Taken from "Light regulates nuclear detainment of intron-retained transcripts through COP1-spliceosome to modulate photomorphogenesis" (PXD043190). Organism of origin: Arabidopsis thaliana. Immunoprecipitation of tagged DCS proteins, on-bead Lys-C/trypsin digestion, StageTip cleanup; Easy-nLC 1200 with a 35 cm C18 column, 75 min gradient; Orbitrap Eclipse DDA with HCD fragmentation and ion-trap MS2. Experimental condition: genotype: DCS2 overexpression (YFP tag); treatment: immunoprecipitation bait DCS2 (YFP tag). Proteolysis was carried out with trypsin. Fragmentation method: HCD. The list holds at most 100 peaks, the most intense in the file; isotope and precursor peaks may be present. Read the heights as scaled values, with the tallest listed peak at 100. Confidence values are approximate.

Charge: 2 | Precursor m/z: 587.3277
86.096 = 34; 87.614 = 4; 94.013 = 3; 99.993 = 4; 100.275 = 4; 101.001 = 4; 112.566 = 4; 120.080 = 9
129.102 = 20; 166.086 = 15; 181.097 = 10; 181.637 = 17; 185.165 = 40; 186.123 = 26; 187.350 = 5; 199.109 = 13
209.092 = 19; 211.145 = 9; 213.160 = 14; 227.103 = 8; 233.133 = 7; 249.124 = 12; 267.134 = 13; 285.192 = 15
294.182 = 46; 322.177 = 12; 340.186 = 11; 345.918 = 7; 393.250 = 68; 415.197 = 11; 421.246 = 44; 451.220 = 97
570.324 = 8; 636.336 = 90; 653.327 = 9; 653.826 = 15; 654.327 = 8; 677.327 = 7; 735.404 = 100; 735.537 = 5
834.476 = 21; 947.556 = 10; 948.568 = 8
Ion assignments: 166.086 [y1+], 267.134 [y2+], 451.220 [y4+], 636.336 [y6+], 735.404 [y7+], 834.476 [y8+], 947.556 [y9+], 227.103 [b2+], 340.186 [b3+], 249.124 [y2-H2O+], 209.092 [b2-H2O+], 322.177 [b3-H2O+], 421.246 [b4-H2O+], 199.109 [a2+], 185.165 [internal LV-CO], 186.123 [internal GK], 211.145 [internal PL], 213.160 [internal LV], 285.192 [internal VGK], 86.096 [imm. L/I], 120.080 [imm. F], 948.568 [y9+ M+1]
Candidates: {"EPLVVGKPSTF": "70%", "EPIVVGKPSTF": "25%"}
The I/L forms fit the peaks equally well.
Precursor neutral mass: 1172.641 Da